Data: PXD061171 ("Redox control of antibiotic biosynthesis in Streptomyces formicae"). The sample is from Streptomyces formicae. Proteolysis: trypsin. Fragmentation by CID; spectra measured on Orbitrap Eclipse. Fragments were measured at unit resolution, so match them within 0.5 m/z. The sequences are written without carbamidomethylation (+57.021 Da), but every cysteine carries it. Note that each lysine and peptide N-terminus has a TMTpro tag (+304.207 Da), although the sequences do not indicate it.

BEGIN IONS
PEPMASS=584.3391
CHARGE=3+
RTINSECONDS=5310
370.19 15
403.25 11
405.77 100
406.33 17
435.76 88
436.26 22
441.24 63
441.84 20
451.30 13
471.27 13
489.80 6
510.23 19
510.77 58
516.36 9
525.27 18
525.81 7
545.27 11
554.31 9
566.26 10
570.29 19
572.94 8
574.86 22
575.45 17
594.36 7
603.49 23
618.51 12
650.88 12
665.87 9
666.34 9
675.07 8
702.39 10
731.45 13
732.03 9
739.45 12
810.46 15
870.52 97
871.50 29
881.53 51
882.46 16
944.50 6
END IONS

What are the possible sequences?
LGTYAAPAVSLLDR
Confidence in the match: 0.99

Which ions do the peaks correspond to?
y3 (403.25); y4 (516.36); y5 (603.49); y6 (702.39); y8 (870.52); y8²⁺ (435.76); y9²⁺ (471.27); b4 (739.45); b5 (810.46); b5²⁺ (405.77); b6 (881.53); b6²⁺ (441.24); b7²⁺ (489.80); b8²⁺ (525.27); b9²⁺ (574.86); b10²⁺ (618.51); b11²⁺ (675.07); b12²⁺ (731.45); b11-H2O²⁺ (665.87); y8+i (871.50); b6+i (882.46)

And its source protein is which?
2-epi-5-epi-valiolone synthase (KY5_0702, A0A291Q1V0), residues 185 to 198.

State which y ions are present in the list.
y3, y4, y5, y6, y8 and y9.